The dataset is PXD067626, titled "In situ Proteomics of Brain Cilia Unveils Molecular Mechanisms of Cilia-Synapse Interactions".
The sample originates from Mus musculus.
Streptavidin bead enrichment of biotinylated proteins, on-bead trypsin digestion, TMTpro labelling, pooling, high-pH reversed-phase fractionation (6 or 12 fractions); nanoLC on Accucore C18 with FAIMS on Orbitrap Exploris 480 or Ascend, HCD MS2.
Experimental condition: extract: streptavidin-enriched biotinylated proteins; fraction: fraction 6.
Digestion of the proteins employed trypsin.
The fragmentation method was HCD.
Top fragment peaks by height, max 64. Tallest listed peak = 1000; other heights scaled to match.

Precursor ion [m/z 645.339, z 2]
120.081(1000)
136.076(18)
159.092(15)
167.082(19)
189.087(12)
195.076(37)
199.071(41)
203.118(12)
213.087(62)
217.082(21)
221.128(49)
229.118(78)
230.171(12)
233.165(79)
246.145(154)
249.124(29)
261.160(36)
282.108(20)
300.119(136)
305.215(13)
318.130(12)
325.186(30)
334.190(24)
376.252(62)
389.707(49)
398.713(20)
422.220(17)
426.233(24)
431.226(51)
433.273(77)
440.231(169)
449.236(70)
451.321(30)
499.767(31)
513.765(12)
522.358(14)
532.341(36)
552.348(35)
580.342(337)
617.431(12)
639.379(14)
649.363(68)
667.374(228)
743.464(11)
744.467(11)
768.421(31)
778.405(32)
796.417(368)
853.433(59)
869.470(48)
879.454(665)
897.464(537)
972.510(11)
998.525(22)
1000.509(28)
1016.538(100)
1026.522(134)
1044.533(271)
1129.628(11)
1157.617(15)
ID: (tmtpro)-AGFSETFLN
P(correct): 99%
Modifications: a TMTpro tag on the N-terminus
Molecular formula: C53[13C]7H89N11[15N]2O18
Share of listed intensity explained: 83%
Protein: Prenylcysteine oxidase 1 (Pcyox1, Q9CQF9)
Position in protein: 206-214
Species: Mus musculus
Measured neutral mass: 1288.663 Da
Order not shown by the fragments: none
Fragment assignments:
| m/z | ion |
|---|---|
| 246.145 | y2+ |
| 376.252 | b1+ |
| 433.273 | b2+ |
| 580.342 | b3+ |
| 667.374 | b4+ |
| 796.417 | b5+ |
| 897.464 | b6+ |
| 1044.533 | b7+ |
| 1157.617 | b8+ |
| 229.118 | y2-NH3+ |
| 649.363 | b4-H2O+ |
| 778.405 | b5-H2O+ |
| 879.454 | b6-H2O+ |
| 1026.522 | b7-H2O+ |
| 552.348 | a3+ |
| 639.379 | a4+ |
| 768.421 | a5+ |
| 869.470 | a6+ |
| 1016.538 | a7+ |
| 1129.628 | a8+ |
| 189.087 | internal SE-CO |
| 199.071 | internal SE-H2O |
| 217.082 | internal SE |
| 221.128 | internal TF-CO |
| 233.165 | internal FL-CO |
| 249.124 | internal TF |
| 261.160 | internal FL |
| 300.119 | internal SET-H2O |
| 318.130 | internal SET |
| 120.081 | immonium F |
| 305.215 | tag ion |